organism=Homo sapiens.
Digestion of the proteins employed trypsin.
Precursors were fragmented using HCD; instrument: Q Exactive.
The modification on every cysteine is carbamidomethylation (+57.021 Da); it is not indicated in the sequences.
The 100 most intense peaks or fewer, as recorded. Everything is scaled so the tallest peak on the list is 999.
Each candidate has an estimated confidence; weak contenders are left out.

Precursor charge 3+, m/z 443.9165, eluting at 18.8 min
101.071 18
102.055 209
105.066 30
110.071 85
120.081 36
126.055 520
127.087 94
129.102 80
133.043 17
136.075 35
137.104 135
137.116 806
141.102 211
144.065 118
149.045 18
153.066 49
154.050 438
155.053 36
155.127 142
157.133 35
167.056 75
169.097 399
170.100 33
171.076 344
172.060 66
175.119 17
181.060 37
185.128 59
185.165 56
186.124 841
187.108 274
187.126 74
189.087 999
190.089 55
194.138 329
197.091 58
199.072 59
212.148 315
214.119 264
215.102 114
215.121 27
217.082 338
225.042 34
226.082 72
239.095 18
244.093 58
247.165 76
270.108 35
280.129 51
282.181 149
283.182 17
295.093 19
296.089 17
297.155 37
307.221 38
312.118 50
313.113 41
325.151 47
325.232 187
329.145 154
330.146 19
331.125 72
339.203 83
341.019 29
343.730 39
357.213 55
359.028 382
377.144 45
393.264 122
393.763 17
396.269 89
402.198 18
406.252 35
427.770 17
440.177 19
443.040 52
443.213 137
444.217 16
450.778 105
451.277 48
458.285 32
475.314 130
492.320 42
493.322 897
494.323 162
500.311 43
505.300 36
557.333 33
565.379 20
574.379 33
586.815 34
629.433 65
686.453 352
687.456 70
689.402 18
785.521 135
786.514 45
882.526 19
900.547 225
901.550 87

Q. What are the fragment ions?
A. 155.127 is y1; 212.148 is y2; 325.232 is y3; 396.269 is y4; 493.322 is y5; 247.165 is y5++; 629.433 is y6; 686.453 is y7; 343.730 is y7++; 785.521 is y8; 393.264 is y8++; 900.547 is y9; 450.778 is y9++; 500.311 is y10++; 557.333 is y11++; 217.082 is b2; 331.125 is b3; 137.116 is y1-H2O; 194.138 is y2-H2O; 307.221 is y3-H2O; 199.072 is b2-H2O; 313.113 is b3-H2O; 189.087 is a2; 282.181 is int(PAL); 329.145 is int(NVD); 339.203 is int(PALG); 102.055 is imm(E); 190.089 is a2 isotope; 283.182 is int(PAL) isotope; 330.146 is int(NVD) isotope; 393.763 is y8++ isotope; 451.277 is y9++ isotope; 494.323 is y5 isotope; 687.456 is y7 isotope; 901.550 is y9 isotope

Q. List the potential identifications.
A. SENVDVGK(+8.01)PALGK(+8.01) (confidence 0.99)